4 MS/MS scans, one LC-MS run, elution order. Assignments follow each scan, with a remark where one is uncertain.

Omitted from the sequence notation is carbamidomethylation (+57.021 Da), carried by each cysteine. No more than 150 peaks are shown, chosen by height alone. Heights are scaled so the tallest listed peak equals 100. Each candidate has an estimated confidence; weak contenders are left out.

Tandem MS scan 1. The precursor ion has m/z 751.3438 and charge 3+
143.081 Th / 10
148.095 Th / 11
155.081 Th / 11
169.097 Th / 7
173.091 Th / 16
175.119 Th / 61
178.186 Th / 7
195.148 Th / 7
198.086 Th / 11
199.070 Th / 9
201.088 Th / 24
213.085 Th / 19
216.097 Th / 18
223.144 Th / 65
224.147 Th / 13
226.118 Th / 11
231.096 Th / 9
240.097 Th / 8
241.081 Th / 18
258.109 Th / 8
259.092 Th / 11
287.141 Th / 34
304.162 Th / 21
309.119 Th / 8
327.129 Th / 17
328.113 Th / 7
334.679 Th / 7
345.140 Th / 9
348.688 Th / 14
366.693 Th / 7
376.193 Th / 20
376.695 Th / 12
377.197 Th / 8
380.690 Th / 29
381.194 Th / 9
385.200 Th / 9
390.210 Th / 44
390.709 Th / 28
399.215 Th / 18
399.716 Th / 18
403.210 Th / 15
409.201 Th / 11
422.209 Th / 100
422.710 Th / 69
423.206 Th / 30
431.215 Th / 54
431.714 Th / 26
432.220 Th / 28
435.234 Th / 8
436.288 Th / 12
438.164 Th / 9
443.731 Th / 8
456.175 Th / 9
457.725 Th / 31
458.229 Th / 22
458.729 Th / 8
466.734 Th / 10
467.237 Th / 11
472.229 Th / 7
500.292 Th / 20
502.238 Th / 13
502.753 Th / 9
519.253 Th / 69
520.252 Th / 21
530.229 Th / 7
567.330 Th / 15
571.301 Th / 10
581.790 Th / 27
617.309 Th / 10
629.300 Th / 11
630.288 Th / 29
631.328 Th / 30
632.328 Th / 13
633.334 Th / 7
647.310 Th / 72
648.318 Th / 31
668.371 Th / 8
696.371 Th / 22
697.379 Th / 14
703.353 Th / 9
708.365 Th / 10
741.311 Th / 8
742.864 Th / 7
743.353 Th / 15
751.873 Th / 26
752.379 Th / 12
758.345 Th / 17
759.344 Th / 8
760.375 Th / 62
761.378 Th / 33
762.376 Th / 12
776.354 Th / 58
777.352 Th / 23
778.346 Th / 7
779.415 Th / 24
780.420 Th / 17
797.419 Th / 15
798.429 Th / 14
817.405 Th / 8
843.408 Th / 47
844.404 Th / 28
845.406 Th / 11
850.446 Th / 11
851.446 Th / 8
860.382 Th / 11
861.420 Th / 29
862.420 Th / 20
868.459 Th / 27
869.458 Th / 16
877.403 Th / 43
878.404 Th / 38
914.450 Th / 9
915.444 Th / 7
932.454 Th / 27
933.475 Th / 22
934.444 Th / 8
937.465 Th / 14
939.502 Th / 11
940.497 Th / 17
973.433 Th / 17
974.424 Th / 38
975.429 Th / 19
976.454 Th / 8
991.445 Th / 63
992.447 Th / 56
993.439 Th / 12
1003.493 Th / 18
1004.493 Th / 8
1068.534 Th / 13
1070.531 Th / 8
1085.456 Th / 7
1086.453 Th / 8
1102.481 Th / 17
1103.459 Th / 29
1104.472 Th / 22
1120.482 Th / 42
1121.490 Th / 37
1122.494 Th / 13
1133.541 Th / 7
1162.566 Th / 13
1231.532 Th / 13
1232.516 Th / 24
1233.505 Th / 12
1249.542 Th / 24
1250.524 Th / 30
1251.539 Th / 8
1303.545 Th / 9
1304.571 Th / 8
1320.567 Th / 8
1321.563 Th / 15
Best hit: (me2)-M(ox)K(me2)PAMETAAEENTEQSQER
How sure: 80%
Next best: (me2)-MK(me2)PAM(ox)ETAAEENTEQSQER (10%)
The fragments leave the site open.
Peak labels (top candidate): int. AA at 143.08; int. TA-H2O at 155.08; int. PA at 169.10; int. TA at 173.09; y1 at 175.12; int. NT-H2O at 198.09; int. AE at 201.09; int. ET-H2O at 213.09; int. NT at 216.10; int. ET at 231.10; int. EQ-H2O at 240.10; int. EE-H2O at 241.08; int. EQ at 258.11; int. EE at 259.09; y2 at 304.16; int. ENT-H2O at 327.13; int. ENT at 345.14; b6^2+ at 380.69; b6^2+ iso1 at 381.19; b7-H2O^2+ at 422.21; b7-H2O^2+ iso1 at 422.71; b7^2+ at 431.22; b7^2+ iso1 at 431.71; b7^2+ iso2 at 432.22; b8-H2O^2+ at 457.73; b8-H2O^2+ iso1 at 458.23; b8-H2O^2+ iso2 at 458.73; b8^2+ at 466.73; b8^2+ iso1 at 467.24; b4 at 500.29; y4 at 519.25; y4 iso1 at 520.25; int. PAMET at 530.23; b5-CH4SO at 567.33; y5-H2O at 629.30; y5-NH3 at 630.29; b5 at 631.33; b5 iso1 at 632.33; b5 iso2 at 633.33; y5 at 647.31; y5 iso1 at 648.32; b6-CH4SO at 696.37; b6-CH4SO iso1 at 697.38; b6-NH3 at 743.35; y6-H2O at 758.35; y6-H2O iso1 at 759.34; b6 at 760.38; b6 iso1 at 761.38; b6 iso2 at 762.38; y6 at 776.35; y6 iso1 at 777.35; b7-CH4SO at 797.42; b7-CH4SO iso1 at 798.43; b7-H2O at 843.41; b7-H2O iso1 at 844.40; b7-H2O iso2 at 845.41; y7-NH3 at 860.38; b7 at 861.42; b7 iso1 at 862.42; b8-CH4SO at 868.46; b8-CH4SO iso1 at 869.46; y7 at 877.40; y7 iso1 at 878.40; b8-H2O at 914.45; b8 at 932.45; b9-CH4SO at 939.50; y8-H2O at 973.43; y8-NH3 at 974.42; y8-NH3 iso1 at 975.43; y8 at 991.45; y8 iso1 at 992.45; b9 at 1003.49; b9 iso1 at 1004.49; b10-CH4SO at 1068.53; y9-H2O at 1102.48; y9-NH3 at 1103.46; y9 at 1120.48; y9 iso1 at 1121.49; y9 iso2 at 1122.49; y10 at 1249.54; y11-NH3 at 1303.55; y11 at 1320.57

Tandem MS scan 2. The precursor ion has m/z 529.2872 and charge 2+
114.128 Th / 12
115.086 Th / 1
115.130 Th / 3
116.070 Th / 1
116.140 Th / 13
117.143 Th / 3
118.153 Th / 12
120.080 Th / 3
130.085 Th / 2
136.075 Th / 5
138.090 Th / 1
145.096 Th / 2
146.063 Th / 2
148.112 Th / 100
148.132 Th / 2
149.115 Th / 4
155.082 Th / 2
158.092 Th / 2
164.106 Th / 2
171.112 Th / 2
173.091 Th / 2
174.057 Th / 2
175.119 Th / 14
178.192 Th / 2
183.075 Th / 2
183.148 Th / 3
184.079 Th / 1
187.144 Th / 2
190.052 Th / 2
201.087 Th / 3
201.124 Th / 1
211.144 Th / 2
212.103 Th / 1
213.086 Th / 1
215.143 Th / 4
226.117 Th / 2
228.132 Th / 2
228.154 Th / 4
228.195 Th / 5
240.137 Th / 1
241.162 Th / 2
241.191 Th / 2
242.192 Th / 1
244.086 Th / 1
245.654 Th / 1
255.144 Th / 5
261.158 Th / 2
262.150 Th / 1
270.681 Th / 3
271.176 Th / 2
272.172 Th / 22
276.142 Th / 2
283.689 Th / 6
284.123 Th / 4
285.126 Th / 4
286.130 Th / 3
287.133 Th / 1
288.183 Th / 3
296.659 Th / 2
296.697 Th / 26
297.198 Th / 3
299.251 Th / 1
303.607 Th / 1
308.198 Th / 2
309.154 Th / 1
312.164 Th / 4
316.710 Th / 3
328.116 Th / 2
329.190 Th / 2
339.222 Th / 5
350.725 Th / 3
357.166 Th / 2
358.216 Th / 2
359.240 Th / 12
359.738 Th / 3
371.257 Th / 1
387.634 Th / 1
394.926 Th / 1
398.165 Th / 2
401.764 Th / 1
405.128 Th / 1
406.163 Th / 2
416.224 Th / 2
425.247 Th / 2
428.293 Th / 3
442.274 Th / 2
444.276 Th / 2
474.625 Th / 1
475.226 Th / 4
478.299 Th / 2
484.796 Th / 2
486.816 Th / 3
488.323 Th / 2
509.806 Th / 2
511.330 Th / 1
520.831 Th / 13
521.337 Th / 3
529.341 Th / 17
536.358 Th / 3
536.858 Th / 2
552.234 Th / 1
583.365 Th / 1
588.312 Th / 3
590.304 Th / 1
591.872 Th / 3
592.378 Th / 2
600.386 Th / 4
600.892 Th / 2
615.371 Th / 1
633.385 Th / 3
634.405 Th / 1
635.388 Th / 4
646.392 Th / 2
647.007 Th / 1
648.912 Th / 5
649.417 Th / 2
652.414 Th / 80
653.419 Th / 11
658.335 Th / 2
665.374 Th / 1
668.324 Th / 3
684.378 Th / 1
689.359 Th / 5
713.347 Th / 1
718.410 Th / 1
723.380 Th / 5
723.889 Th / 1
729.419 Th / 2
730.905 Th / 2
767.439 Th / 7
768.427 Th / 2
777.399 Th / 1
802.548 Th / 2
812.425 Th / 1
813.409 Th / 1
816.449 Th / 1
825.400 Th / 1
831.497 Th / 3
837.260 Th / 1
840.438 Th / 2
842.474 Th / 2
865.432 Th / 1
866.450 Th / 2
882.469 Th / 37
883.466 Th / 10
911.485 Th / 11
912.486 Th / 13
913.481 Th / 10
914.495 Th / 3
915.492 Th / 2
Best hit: (me2)-FDDPLLGPR
How sure: 90%
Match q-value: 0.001
Peak labels: F immonium at 120.08; a1 at 148.11; a1 iso1 at 149.12; int. GP at 155.08; y1-NH3 at 158.09; int. LG at 171.11; y1 at 175.12; int. PL-CO at 183.15; int. PL at 211.14; int. DP at 213.09; y2-NH3 at 255.14; y2 at 272.17; y3-NH3 at 312.16; int. DDP at 328.12; y3 at 329.19; b3 at 406.16; y4-NH3 at 425.25; y4 at 442.27; int. PLLGP at 478.30; y6-NH3 at 635.39; y6 at 652.41; y6 iso1 at 653.42; y7 at 767.44; y8 at 882.47; y8 iso1 at 883.47

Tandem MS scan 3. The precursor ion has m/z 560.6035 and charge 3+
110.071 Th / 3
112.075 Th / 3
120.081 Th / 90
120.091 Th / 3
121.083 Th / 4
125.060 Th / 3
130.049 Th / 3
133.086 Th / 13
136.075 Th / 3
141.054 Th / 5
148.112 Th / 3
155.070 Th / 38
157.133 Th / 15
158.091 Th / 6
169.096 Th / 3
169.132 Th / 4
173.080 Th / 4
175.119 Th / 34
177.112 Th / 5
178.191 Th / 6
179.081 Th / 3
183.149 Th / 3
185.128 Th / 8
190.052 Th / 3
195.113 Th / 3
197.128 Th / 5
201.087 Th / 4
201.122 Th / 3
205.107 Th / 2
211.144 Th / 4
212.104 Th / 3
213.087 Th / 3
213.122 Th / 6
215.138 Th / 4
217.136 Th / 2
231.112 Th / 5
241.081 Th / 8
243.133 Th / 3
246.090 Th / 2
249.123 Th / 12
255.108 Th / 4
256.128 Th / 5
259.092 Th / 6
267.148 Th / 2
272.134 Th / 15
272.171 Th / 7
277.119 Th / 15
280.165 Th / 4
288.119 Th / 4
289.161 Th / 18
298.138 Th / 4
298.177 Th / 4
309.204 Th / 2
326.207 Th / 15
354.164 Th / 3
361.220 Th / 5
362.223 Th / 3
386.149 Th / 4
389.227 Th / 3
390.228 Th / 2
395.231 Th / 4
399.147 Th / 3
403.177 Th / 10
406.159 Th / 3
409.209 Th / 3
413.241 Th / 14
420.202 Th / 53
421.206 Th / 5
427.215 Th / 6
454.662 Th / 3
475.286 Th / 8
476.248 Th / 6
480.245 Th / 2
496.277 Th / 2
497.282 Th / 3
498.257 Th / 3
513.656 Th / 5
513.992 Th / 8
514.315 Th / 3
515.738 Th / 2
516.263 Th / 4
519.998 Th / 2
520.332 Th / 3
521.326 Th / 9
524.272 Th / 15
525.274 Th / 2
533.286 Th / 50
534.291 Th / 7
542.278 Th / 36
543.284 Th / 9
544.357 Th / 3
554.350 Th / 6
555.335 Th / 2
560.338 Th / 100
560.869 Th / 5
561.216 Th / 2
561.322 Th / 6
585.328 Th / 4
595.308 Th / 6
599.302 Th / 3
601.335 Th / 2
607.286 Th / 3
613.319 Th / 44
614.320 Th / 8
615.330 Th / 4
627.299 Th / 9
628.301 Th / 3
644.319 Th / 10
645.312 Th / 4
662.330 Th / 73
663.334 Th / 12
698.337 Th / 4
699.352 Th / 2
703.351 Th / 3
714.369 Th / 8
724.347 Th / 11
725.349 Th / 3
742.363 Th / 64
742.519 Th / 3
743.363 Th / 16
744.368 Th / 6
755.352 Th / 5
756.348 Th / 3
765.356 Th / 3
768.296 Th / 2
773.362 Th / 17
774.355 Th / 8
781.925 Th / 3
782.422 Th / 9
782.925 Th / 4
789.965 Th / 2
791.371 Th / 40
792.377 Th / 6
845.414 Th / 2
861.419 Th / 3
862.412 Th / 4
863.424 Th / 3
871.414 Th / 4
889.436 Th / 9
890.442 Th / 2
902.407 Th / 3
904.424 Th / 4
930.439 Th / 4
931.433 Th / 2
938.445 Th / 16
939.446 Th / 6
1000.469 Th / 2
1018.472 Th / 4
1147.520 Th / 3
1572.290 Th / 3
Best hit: unknown

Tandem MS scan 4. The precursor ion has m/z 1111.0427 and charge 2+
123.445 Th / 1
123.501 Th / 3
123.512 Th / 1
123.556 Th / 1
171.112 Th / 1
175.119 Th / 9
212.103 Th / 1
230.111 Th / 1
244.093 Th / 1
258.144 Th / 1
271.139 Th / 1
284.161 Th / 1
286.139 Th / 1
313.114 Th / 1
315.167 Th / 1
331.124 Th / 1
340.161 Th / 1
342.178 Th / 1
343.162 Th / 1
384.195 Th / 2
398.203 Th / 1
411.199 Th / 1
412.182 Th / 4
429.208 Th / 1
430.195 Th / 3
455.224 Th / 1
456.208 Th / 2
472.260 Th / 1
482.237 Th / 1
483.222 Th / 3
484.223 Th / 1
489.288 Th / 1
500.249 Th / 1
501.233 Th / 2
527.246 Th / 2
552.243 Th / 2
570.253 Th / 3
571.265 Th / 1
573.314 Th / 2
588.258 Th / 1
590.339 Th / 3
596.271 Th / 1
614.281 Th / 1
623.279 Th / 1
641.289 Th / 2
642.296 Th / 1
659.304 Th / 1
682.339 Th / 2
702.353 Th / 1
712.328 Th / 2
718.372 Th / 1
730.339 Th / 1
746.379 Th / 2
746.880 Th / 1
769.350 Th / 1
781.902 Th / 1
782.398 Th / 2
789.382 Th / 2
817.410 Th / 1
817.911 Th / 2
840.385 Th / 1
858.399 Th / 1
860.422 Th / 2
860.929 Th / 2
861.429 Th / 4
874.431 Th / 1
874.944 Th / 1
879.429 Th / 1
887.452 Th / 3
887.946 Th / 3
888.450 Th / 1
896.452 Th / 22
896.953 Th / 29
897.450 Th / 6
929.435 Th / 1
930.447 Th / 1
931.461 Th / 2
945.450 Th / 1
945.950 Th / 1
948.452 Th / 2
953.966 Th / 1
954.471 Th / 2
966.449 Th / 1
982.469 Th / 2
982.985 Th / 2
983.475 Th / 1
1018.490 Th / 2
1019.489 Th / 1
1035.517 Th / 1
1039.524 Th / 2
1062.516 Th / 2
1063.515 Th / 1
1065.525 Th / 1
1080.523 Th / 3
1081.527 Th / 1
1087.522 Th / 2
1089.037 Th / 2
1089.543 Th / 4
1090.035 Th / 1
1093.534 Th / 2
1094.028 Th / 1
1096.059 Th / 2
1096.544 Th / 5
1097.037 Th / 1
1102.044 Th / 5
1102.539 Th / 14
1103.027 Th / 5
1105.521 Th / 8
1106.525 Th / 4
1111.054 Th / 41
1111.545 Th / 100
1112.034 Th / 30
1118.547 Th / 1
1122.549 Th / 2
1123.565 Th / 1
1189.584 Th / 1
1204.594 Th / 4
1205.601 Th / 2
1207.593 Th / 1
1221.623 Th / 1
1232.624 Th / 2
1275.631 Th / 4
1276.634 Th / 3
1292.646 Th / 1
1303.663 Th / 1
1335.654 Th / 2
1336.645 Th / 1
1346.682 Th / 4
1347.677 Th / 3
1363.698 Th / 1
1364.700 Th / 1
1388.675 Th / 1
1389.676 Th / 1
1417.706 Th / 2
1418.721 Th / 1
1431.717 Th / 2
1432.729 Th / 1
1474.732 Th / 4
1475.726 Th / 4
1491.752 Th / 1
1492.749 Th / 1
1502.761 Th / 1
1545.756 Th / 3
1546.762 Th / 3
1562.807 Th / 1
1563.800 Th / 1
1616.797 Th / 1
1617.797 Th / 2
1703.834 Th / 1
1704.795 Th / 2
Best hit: SGLGDASAAGAAAVSSAASETGTRR
How sure: 99%
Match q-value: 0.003
Peak labels: int. GL at 171.11; y1 at 175.12; int. GDA at 244.09; b3 at 258.14; int. AAGA at 271.14; int. LGD at 286.14; b4 at 315.17; int. GDAS at 331.12; int. GLGD at 343.16; b5-H2O at 412.18; b5 at 430.20; y4-NH3 at 472.26; b6-H2O at 483.22; b6-H2O iso1 at 484.22; y4 at 489.29; b6 at 501.23; b7-H2O at 570.25; y5-NH3 at 573.31; b7 at 588.26; y5 at 590.34; b8-H2O at 641.29; b8-H2O iso1 at 642.30; b8 at 659.30; y6-NH3 at 702.35; b9-H2O at 712.33; b9 at 730.34; y16^2+ at 746.38; y16^2+ iso1 at 746.88; b10-H2O at 769.35; y17^2+ at 781.90; y17^2+ iso1 at 782.40; y7-NH3 at 789.38; y18^2+ at 817.41; y18^2+ iso1 at 817.91; b11-H2O at 840.39; b11 at 858.40; y8-NH3 at 860.42; y20-H2O^2+ at 887.45; y20-H2O^2+ iso1 at 887.95; y20-H2O^2+ iso2 at 888.45; y20^2+ at 896.45; y20^2+ iso1 at 896.95; y20^2+ iso2 at 897.45; b12 at 929.44; b12 iso1 at 930.45; y9-NH3 at 931.46; y21-NH3^2+ at 945.45; y21-NH3^2+ iso1 at 945.95; y21^2+ at 953.97; y21^2+ iso1 at 954.47; y22^2+ at 982.47; y10-NH3 at 1018.49; y10-NH3 iso1 at 1019.49; y10 at 1035.52; precursor-H2O^2+ at 1102.04; precursor-NH3^2+ at 1102.54; y11-NH3 at 1105.52; y11-NH3 iso1 at 1106.53; y11 at 1122.55; y12-NH3 at 1204.59; y12-NH3 iso1 at 1205.60; y12 at 1221.62; y13-NH3 at 1275.63; y13-NH3 iso1 at 1276.63; y13 at 1292.65; y14-NH3 at 1346.68; y14-NH3 iso1 at 1347.68; y14 at 1363.70; y14 iso1 at 1364.70; y15-NH3 at 1417.71; y15-NH3 iso1 at 1418.72; y16-NH3 at 1474.73; y16-NH3 iso1 at 1475.73; y16 at 1491.75; y16 iso1 at 1492.75; y17-NH3 at 1545.76; y17-NH3 iso1 at 1546.76; y17 at 1562.81; y17 iso1 at 1563.80; y18-NH3 at 1616.80; y18-NH3 iso1 at 1617.80; y19-NH3 at 1703.83

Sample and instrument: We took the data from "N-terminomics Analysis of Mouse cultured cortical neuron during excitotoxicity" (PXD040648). The sample was sourced from Mus musculus. The study asks which neuronal proteins are proteolytically processed during glutamate-induced excitotoxicity, using N-terminomics (TAILS) on cultured mouse cortical neurons. Untreated neurons and neurons treated with 100 µM glutamate, with or without 20 µM calpeptin, for 30 or 240 min were differentially dimethyl-labelled and combined 1:1, in three biological replicates. These runs appear to be fractions of a calpeptin plus glutamate, 240 min, replicate 3 mix. Conditions of this sample: strain: C57BL/6; material: primary cortical neurons (embryonic, 7 days in vitro); medium: neurobasal medium with B27; extract: N-terminal peptide enrichment (TAILS); fraction: fraction 1. Protease: trypsin. Instrument: LTQ Orbitrap, HCD.